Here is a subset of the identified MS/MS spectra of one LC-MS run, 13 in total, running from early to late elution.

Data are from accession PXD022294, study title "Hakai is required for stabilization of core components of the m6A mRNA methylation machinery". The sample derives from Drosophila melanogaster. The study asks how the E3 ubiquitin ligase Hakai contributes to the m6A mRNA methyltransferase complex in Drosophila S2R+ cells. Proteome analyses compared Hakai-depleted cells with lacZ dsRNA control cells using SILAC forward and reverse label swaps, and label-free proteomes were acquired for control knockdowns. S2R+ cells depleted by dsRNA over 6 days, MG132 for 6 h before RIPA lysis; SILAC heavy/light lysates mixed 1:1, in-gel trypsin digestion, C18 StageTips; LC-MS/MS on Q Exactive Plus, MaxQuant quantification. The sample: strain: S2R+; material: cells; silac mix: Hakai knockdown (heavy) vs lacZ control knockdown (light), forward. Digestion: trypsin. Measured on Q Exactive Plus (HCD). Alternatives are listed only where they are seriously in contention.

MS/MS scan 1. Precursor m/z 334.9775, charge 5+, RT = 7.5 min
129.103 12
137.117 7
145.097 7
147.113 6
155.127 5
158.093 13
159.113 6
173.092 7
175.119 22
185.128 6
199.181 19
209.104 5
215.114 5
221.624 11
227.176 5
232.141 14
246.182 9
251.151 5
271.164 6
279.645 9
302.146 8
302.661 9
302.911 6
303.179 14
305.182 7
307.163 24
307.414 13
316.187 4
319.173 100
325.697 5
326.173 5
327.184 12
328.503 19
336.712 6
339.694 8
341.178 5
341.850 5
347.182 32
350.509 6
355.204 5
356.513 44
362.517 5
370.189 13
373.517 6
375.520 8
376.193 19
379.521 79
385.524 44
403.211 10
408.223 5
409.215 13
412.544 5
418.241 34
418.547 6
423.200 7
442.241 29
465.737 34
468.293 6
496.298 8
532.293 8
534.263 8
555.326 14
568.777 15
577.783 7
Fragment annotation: 158.093 y1-NH3, 175.119 y1, 215.114 y2-NH3, 232.141 y2, 271.164 b4++, 302.146 y3-NH3, 319.173 y3, 339.694 b5++, 356.513 b8+++, 385.524 b9+++, 408.223 b6++, 418.241 y4, 418.547 b10+++, 465.737 b7++, 534.263 b8++, 568.777 b9-H2O++, 577.783 b9++
Top candidate: RRVEHHDHSVVSGR (99%)
Modified residues: none
Molecular formula: C68H111N29O21
Error: +0.1 ppm
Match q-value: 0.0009
Measured neutral mass: 1669.851 Da
Residues whose order the peaks leave open: R1-E4

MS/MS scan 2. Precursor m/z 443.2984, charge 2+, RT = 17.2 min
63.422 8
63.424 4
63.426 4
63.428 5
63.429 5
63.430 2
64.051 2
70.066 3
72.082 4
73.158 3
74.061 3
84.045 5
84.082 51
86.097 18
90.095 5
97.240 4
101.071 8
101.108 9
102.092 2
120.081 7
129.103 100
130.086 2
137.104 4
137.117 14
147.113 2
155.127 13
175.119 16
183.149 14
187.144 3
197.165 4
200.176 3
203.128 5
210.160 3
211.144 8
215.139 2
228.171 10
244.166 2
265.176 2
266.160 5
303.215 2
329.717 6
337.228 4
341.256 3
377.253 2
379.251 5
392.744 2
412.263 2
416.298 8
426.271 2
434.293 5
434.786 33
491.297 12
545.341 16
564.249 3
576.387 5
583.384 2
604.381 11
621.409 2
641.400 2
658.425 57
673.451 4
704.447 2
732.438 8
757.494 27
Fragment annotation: 72.082 V immonium, 84.045 E-H2O immonium, 84.082 K-NH3 immonium, 86.097 L/I immonium, 101.108 a1, 175.119 y1, 200.176 a2, 210.160 b2-H2O, 211.144 b2-NH3, 228.171 b2, 303.215 y2, 329.717 y5++, 341.256 b3, 379.251 y6++, 416.298 y3, 434.293 p-H2O++, 434.786 p-NH3++, 545.341 y4, 583.384 b5, 641.400 y5-NH3, 658.425 y5, 757.494 y6
Top candidate: KVIELKR (99%)
Modified residues: none
Molecular formula: C40H76N12O10
Error: +1.7 ppm
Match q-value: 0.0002
Measured neutral mass: 884.582 Da
Residues whose order the peaks leave open: none

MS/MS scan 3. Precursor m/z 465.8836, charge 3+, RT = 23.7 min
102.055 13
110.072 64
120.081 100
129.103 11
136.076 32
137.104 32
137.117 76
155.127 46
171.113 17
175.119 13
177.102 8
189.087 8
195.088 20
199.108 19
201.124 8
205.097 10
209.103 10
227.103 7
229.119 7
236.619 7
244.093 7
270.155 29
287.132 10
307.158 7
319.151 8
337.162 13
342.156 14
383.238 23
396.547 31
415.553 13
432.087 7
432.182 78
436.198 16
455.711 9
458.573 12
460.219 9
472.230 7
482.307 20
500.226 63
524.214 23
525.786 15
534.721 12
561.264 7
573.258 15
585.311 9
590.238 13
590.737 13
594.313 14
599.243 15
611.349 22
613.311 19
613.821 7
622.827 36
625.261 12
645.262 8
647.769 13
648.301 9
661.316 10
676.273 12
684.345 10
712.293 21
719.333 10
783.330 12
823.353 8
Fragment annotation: 110.072 H immonium, 136.076 Y immonium, 175.119 y1, 209.103 b2, 307.158 b5++, 319.151 b3-H2O, 337.162 b3, 460.219 y4-CH4SO, 472.230 a4, 500.226 b4, 524.214 y4, 561.264 y5-CH4SO, 585.311 a5, 613.311 b5, 625.261 y5, 684.345 b6, 712.293 y6, 719.333 y7-CH4SO, 783.330 y7
Top candidate: HAQYLASTSM(ox)DR (99%)
Modified residues: oxidation on M10
Molecular formula: C57H90N18O21S
Error: +2.9 ppm
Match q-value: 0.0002
Measured neutral mass: 1394.629 Da
Residues whose order the peaks leave open: H1-A2, S9-D11

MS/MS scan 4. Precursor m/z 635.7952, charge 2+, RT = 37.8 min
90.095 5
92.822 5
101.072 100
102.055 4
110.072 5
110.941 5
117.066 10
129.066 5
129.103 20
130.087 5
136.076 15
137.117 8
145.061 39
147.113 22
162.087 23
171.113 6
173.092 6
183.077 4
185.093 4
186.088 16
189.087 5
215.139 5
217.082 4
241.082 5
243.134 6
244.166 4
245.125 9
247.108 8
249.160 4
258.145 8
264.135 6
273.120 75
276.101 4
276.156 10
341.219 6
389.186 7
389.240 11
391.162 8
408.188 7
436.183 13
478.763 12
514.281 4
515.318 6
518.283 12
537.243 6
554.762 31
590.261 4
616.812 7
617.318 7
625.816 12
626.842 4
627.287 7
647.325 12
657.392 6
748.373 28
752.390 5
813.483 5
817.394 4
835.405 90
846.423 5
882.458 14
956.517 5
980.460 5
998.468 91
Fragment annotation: 101.072 Q immonium, 102.055 E immonium, 117.066 a2, 129.103 y1-H2O, 130.087 y1-NH3, 136.076 Y immonium, 145.061 b2, 147.113 y1, 186.088 internal GQ, 189.087 internal ST, 215.139 internal EL-CO, 243.134 internal EL, 245.125 a3, 258.145 y2-H2O, 273.120 b3, 276.156 y2, 389.240 y3, 408.188 a4, 436.183 b4, 518.283 y4, 554.762 y9-H2O++, 627.287 p-NH3++, 647.325 y5, 748.373 y6, 817.394 y7-H2O, 835.405 y7, 980.460 y8-H2O, 998.468 y8
Top candidate: SGQYSTEELEK (99%)
Modified residues: none
Molecular formula: C53H83N13O23
Error: +2.7 ppm
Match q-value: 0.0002
Measured neutral mass: 1269.576 Da
Residues whose order the peaks leave open: S1-G2

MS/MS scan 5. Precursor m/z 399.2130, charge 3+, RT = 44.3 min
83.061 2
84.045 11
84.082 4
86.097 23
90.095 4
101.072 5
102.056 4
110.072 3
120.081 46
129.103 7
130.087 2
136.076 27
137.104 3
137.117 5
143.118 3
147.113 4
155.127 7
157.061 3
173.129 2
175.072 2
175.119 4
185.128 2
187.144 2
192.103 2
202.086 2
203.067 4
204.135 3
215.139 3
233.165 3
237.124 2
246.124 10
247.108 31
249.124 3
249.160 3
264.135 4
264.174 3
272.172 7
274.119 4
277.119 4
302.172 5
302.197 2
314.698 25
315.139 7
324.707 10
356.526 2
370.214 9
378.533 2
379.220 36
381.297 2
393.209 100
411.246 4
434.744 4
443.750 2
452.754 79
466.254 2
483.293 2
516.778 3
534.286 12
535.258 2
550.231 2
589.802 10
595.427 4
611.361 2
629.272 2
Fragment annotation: 84.045 E-H2O immonium, 101.072 a1, 102.056 E immonium, 120.081 F immonium, 136.076 Y immonium, 175.119 y1, 249.124 internal FE-CO, 264.135 a2, 264.174 y4++, 272.172 y2, 274.119 b2-H2O, 277.119 internal FE, 302.172 y7+++, 314.698 y5++, 356.526 y8+++, 370.214 y6-H2O++, 379.220 y6++, 393.209 p-H2O+++, 411.246 y3-NH3, 443.750 y7-H2O++, 452.754 y7++, 534.286 y8++, 550.231 b4-H2O, 611.361 y5-NH3
Top candidate: QYFETVRPR (99%)
Modified residues: none
Molecular formula: C54H82N16O15
Error: +2.2 ppm
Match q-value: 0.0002
Measured neutral mass: 1194.617 Da
Residues whose order the peaks leave open: V6-R7

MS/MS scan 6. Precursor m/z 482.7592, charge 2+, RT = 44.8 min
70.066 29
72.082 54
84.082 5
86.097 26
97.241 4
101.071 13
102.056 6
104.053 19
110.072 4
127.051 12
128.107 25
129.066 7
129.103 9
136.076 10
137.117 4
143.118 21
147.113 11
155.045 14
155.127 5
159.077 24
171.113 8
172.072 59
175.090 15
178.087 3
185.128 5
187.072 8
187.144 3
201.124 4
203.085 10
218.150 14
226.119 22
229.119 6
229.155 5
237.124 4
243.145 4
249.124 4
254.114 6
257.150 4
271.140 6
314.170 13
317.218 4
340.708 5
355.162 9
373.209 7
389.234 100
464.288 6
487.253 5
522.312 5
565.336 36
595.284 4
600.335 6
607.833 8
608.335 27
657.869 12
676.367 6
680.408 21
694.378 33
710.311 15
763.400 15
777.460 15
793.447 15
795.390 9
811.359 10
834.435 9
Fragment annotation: 72.082 V immonium, 84.082 K-NH3 immonium, 102.056 E immonium, 129.103 y1-H2O, 147.113 y1, 155.045 b2-NH3, 172.072 b2, 201.124 y2-NH3, 218.150 y2, 243.145 a3, 254.114 b3-NH3, 271.140 b3, 317.218 y3, 464.288 y4, 565.336 y5, 676.367 y6-H2O, 694.378 y6, 793.447 y7
Top candidate: GNVETFVAK (99%)
Modified residues: none
Molecular formula: C43H69N11O14
Error: +1.3 ppm
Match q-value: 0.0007
Measured neutral mass: 963.504 Da
Residues whose order the peaks leave open: G1-N2
Likely also present: MAYINPEK (2+, m/z 483.24): 203.085 b2, 373.209 y3, 487.253 y4, 600.335 y5, 763.400 y6, 834.435 y7

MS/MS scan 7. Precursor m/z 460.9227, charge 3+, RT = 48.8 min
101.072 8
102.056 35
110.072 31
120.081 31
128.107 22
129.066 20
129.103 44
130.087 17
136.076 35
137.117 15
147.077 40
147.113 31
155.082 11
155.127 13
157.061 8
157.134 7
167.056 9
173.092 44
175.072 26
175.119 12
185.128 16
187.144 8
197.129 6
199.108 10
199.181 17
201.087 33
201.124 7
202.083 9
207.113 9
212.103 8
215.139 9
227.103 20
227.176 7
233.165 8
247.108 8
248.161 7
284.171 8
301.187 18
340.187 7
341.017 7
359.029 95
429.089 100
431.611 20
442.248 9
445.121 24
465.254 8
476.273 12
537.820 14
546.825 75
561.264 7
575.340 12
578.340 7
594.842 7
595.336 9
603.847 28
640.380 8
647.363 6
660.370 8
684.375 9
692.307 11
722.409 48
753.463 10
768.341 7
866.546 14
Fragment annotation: 102.056 E immonium, 110.072 H immonium, 129.103 y1-H2O, 130.087 y1-NH3, 147.077 a2, 147.113 y1, 157.061 b2-H2O, 175.072 b2, 284.171 y2, 340.187 internal PEL, 537.820 y9-H2O++, 546.825 y9++, 594.842 y10-H2O++, 595.336 y10-NH3++, 603.847 y10++, 640.380 y5, 647.363 y11++, 753.463 y6, 866.546 y7
Top candidate: SSNPELLDKLHK (99%)
Modified residues: none
Molecular formula: C60H101N17O20
Error: +3.9 ppm
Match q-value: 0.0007
Measured neutral mass: 1379.746 Da
Residues whose order the peaks leave open: P4-E5, D8-L10

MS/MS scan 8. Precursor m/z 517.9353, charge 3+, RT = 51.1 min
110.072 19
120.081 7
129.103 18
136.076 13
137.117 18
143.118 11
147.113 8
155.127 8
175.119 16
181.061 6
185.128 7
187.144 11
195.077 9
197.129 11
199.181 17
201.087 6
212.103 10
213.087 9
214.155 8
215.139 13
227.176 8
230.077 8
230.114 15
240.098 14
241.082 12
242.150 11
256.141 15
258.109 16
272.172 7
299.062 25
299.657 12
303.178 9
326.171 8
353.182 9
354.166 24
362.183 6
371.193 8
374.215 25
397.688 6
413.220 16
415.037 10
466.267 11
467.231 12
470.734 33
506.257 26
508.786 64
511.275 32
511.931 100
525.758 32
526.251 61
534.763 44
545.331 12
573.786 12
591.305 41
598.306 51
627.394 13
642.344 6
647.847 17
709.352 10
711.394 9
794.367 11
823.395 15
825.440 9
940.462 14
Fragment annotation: 110.072 H immonium, 175.119 y1, 199.181 internal LL-CO, 214.155 internal LQ-CO, 227.176 internal LL, 230.077 internal DN, 230.114 a2, 240.098 b2-H2O, 241.082 b2-NH3, 242.150 internal LQ, 256.141 y4++, 258.109 b2, 299.657 y5++, 303.178 y2, 353.182 b3-H2O, 354.166 b3-NH3, 371.193 b3, 374.215 y3, 413.220 y7++, 466.267 b4-H2O, 470.734 y8++, 511.275 y4, 511.931 p-H2O+++, 525.758 y9-H2O++, 526.251 y9-NH3++, 534.763 y9++, 591.305 y10++, 598.306 y5, 647.847 y11++, 709.352 b6-H2O, 711.394 y6, 823.395 b7-H2O, 825.440 y7, 940.462 y8
Top candidate: QELLQDNLSHAQR (99%)
Modified residues: none
Molecular formula: C64H106N22O23
Error: +2.5 ppm
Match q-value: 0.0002
Measured neutral mass: 1550.784 Da
Residues whose order the peaks leave open: Q1-E2

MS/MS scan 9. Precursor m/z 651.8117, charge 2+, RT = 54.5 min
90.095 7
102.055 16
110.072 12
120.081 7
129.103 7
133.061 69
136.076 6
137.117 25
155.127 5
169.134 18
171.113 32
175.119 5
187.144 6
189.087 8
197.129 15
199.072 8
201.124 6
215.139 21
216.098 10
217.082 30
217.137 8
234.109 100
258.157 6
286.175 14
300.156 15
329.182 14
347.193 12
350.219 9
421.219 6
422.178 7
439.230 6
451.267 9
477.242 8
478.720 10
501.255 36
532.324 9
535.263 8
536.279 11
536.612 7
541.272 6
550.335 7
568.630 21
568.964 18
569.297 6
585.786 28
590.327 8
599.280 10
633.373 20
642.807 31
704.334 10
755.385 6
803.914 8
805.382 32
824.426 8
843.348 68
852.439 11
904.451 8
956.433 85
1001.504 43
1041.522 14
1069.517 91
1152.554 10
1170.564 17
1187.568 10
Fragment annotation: 102.055 E immonium, 133.061 y1, 187.144 internal LT-CO, 197.129 internal LT-H2O, 215.139 internal LT, 216.098 y2-H2O, 217.082 y2-NH3, 234.109 y2, 258.157 b2, 329.182 y3-H2O, 347.193 y3, 422.178 b7++, 478.720 b8++, 535.263 b9++, 585.786 b10++, 599.280 b5, 642.807 p-H2O++, 843.348 b7, 956.433 b8, 1041.522 a9, 1069.517 b9, 1152.554 b10-H2O, 1170.564 b10
Top candidate: RTPEDEDILTN (99%)
Modified residues: none
Molecular formula: C53H87N15O23
Error: -0.8 ppm
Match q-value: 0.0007
Measured neutral mass: 1301.609 Da
Residues whose order the peaks leave open: R1-T2, P3-D5, E6-D7

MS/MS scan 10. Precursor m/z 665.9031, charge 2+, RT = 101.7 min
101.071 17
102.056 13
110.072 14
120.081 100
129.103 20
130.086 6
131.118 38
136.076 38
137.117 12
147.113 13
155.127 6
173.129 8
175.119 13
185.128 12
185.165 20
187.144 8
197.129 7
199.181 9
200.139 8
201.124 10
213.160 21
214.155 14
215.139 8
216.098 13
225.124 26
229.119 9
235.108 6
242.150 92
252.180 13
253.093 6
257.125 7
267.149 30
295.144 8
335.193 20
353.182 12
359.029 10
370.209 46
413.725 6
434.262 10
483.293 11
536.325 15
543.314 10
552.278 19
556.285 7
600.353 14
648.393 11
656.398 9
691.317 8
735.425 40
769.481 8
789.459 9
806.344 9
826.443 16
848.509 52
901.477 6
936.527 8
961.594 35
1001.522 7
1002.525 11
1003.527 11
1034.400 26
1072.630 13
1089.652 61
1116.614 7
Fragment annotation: 101.071 Q immonium, 129.103 y1-H2O, 130.086 y1-NH3, 147.113 y1, 173.129 internal LS-CO, 185.165 internal LV-CO, 187.144 internal TL-CO, 197.129 internal TL-H2O, 201.124 internal LS, 213.160 internal LV, 214.155 a2, 215.139 internal TL, 225.124 b2-NH3, 242.150 b2, 257.125 internal QQ, 335.193 y3, 353.182 b3-NH3, 370.209 b3, 434.262 y4, 483.293 b4, 536.325 y10-H2O++, 600.353 y11-H2O++, 648.393 y6, 735.425 y7, 848.509 y8, 961.594 y9, 1072.630 y10-NH3, 1089.652 y10
Top candidate: LQQILSTLVTSK (99%)
Modified residues: none
Molecular formula: C59H107N15O19
Error: +3.7 ppm
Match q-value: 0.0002
Measured neutral mass: 1329.792 Da
Residues whose order the peaks leave open: L1-Q2, T7-L8, T10-S11

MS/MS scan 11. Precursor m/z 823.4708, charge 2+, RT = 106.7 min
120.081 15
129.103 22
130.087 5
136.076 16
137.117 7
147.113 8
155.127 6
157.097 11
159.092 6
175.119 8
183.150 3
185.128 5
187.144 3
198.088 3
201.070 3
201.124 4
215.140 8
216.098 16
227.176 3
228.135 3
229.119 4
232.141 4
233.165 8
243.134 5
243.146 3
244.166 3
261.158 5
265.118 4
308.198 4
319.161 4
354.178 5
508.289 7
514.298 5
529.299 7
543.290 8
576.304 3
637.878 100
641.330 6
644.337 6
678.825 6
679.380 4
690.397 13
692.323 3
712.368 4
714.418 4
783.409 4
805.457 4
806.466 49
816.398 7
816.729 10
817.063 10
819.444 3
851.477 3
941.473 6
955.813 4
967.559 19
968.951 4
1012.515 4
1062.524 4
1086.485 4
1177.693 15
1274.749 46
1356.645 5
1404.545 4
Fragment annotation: 129.103 a2, 157.097 b2, 175.119 y1, 187.144 internal LT-CO, 198.088 internal SQ-H2O, 215.140 internal LT, 216.098 internal SQ, 227.176 internal IL, 308.198 internal PPL, 354.178 b4-H2O, 543.290 y5, 637.878 y12++, 644.337 y6, 679.380 b7, 967.559 y9, 1177.693 y11, 1274.749 y12
Top candidate: GVSQPPLPILTPSPSR (90%)
Modified residues: none
Molecular formula: C74H124N20O22
Error: +4.3 ppm
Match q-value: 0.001
Measured neutral mass: 1644.927 Da
Residues whose order the peaks leave open: G1-V2, S3-Q4, P6-L7, P8-L10, P12-S15

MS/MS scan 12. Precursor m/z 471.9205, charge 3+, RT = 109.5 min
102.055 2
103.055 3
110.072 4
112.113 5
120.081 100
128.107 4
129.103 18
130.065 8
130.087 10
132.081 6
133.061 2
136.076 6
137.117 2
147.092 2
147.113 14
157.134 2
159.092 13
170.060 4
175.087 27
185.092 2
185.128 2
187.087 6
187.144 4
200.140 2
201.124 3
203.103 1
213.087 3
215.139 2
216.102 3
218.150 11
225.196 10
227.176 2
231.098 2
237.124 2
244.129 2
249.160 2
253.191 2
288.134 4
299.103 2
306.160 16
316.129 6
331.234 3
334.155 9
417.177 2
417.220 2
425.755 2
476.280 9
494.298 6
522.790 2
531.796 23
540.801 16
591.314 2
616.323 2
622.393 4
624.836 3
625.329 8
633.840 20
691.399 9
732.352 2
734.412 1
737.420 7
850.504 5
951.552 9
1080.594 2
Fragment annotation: 102.055 E immonium, 120.081 F immonium, 129.103 y1-H2O, 130.087 y1-NH3, 136.076 Y immonium, 147.113 y1, 157.134 internal IA-CO, 159.092 W immonium, 185.128 internal IA, 187.144 internal TL-CO, 200.140 y2-H2O, 201.124 y2-NH3, 203.103 internal ET-CO, 213.087 internal ET-H2O, 215.139 internal TL, 218.150 y2, 231.098 internal ET, 244.129 internal DK, 288.134 internal WE-CO, 306.160 a2, 316.129 internal WE, 331.234 y3, 334.155 b2, 417.177 internal WET, 425.755 y7++, 476.280 y8++, 494.298 y4, 531.796 y9-H2O++, 540.801 y9++, 622.393 y5, 624.836 y10-H2O++, 633.840 y10++, 737.420 y6, 850.504 y7, 951.552 y8, 1080.594 y9
Top candidate: FWETLDKYIAK (99%)
Modified residues: none
Molecular formula: C69H100N14O18
Error: +4.0 ppm
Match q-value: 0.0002
Measured neutral mass: 1412.740 Da
Residues whose order the peaks leave open: none

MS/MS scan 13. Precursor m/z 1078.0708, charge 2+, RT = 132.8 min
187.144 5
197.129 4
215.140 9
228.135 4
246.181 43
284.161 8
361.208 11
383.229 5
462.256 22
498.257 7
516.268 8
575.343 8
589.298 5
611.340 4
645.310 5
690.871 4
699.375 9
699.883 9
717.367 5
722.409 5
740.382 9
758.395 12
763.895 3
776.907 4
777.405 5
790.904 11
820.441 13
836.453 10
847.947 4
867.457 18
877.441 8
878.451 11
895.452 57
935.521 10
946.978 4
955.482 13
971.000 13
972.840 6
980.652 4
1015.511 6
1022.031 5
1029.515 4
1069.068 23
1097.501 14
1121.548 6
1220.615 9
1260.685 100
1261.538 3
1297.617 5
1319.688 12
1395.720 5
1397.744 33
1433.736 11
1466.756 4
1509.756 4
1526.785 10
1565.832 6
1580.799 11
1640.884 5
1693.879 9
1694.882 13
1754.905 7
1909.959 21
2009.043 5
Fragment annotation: 187.144 a2, 197.129 b2-H2O, 215.140 b2, 246.181 y2, 284.161 b3-H2O, 361.208 y3, 383.229 b4-H2O, 462.256 y4, 498.257 b5-H2O, 516.268 b5, 575.343 y5, 611.340 b6-H2O, 699.375 y12++, 699.883 y12++ M+1, 717.367 b13++, 722.409 y6, 740.382 b7-H2O, 758.395 b7, 763.895 y13++, 790.904 b14++, 820.441 y14++, 836.453 y7, 867.457 a8, 877.441 b8-H2O, 895.452 b8, 935.521 y8, 946.978 b17-NH3++, 955.482 b17++, 971.000 y17++, 1069.068 p-H2O++, 1121.548 b10, 1220.615 b11, 1260.685 y11, 1319.688 b12, 1397.744 y12, 1433.736 b13, 1509.756 y13-NH3, 1526.785 y13, 1580.799 b14, 1693.879 b15, 1694.882 b15 M+1, 1754.905 y15, 1909.959 b17, 2009.043 b18
Top candidate: ITSVDLEHPEVVNFITDVK (99%)
Modified residues: none
Molecular formula: C97H155N23O32
Error: +2.9 ppm
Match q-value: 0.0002
Measured neutral mass: 2154.127 Da
Residues whose order the peaks leave open: I1-T2, S3-V4, P9-E10